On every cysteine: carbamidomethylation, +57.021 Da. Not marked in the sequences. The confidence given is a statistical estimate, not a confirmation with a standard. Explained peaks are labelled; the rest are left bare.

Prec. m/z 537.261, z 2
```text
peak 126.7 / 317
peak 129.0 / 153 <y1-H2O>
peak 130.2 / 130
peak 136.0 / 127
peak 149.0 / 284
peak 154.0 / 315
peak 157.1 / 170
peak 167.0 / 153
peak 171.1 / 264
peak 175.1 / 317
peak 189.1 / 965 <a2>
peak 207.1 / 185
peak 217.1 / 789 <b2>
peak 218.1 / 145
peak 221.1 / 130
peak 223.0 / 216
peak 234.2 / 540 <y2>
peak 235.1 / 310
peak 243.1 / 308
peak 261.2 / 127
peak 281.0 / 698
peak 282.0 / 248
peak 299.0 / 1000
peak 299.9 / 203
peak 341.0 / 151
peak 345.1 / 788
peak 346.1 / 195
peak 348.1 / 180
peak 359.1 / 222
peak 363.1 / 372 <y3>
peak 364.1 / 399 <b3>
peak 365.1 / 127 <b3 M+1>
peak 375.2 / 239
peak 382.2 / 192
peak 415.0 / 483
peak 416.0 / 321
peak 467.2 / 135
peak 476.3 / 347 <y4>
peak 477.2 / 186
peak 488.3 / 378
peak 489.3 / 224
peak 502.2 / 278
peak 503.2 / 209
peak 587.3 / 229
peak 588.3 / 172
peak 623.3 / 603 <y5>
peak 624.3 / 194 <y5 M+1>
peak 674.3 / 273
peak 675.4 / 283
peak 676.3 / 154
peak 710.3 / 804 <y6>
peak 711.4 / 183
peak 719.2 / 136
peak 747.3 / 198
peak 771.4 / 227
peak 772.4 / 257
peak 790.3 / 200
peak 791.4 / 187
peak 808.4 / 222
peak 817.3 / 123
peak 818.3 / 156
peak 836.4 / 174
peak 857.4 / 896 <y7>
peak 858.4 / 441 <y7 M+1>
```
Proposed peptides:
1. SEFSFLESK | high, 99%
Elemental formula: C49H72N10O17 | Theoretical neutral mass: 1072.5077 Da | Cleavages seen: 6 of 8 | Protein: Phycobiliprotein ApcE (Tery_2210, Q112Y5) | Precursor neutral mass: 1072.507 Da

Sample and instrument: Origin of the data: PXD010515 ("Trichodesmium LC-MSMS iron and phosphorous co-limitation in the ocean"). The material is from Trichodesmium erythraeum IMS101. Sample conditions: strain: IMS101. Proteolytic enzyme: trypsin. Run on Orbitrap Fusion. Fragment tolerance: 0.5 m/z.